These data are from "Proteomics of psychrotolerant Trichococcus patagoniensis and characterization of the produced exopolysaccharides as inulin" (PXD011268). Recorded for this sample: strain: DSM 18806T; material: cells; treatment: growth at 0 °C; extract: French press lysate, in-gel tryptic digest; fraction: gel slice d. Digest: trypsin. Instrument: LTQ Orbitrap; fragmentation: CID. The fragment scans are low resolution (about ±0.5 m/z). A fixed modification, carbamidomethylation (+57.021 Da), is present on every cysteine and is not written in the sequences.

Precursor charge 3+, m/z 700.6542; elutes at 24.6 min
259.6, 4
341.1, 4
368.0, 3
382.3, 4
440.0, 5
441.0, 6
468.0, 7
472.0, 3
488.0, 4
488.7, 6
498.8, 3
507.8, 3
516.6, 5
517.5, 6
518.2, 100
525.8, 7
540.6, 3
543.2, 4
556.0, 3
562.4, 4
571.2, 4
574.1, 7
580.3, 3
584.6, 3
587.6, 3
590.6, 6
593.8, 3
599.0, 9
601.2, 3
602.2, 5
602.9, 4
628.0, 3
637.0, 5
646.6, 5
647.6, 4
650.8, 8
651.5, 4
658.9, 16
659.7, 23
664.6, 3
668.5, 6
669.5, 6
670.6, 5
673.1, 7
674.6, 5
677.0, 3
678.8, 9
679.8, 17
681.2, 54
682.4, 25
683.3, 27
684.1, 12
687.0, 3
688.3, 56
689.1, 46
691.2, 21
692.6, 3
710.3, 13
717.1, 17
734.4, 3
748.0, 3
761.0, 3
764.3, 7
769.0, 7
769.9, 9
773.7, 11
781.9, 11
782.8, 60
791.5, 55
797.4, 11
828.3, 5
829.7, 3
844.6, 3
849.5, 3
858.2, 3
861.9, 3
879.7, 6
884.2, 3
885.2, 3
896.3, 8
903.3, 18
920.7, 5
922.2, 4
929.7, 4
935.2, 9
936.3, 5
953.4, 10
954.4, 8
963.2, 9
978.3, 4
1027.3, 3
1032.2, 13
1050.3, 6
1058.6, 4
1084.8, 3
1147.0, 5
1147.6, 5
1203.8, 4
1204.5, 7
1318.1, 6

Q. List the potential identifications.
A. GSSEKVEWEDGNTYPM(ox)VR
Confidence in the match: 99%
Other contenders: none in contention

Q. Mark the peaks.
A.
518.2 → y4
599.0 → y10^2
659.7 → b12^2
681.2 → y5
682.4 → y5+i
683.3 → y11-H2O^2
710.3 → b13^2
717.1 → b7
764.3 → y6-H2O
782.8 → b14-H2O^2
791.5 → b14^2
797.4 → y13-H2O^2
896.3 → y7
903.3 → b8
935.2 → y8-H2O or y15^2
953.4 → y8
963.2 → b17^2
1032.2 → b9
1204.5 → b11

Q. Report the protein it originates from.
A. Large ribosomal subunit protein bL31B (rpmE2, A0A2T5IF26), residues 30 to 47.